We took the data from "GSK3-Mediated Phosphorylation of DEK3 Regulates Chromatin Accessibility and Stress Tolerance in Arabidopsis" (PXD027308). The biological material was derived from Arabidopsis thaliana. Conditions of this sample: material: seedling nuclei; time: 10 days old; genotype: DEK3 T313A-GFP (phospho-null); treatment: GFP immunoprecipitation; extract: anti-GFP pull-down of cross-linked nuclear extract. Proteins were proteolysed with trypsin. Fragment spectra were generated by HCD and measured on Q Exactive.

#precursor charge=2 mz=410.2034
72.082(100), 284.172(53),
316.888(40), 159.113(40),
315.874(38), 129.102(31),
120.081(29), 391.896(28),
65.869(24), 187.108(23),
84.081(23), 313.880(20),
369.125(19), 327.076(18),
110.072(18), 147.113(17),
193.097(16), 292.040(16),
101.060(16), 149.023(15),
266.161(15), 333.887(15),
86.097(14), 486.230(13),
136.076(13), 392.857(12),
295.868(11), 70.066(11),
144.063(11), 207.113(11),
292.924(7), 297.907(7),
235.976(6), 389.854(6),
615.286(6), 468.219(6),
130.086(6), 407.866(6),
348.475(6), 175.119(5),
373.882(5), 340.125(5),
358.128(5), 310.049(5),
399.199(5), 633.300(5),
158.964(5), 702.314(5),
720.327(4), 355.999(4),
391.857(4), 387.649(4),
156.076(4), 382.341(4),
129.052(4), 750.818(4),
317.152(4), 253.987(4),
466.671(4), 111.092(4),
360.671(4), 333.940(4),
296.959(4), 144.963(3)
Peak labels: 72.082 is imm. V | 84.081 is imm. K-NH3 | 110.072 is imm. H | 120.081 is imm. F | 129.102 is y1-H2O | 130.086 is y1-NH3 | 147.113 is y1 | 159.113 is a2 | 187.108 is b2 | 266.161 is y2-H2O | 284.172 is y2 | 317.152 is y5++ | 340.125 is int. SN(deam)H | 360.671 is y6++ | 399.199 is y3 | 468.219 is y4-H2O | 486.230 is y4 | 615.286 is y5-H2O | 633.300 is y5 | 702.314 is y6-H2O | 720.327 is y6
ID: VSFSN(deam)HK, 99%
Calculated mass: 818.3923 Da | Cleavages seen: 6 of 6 | Measured neutral mass: 818.392 Da | Stretches of unproven order: none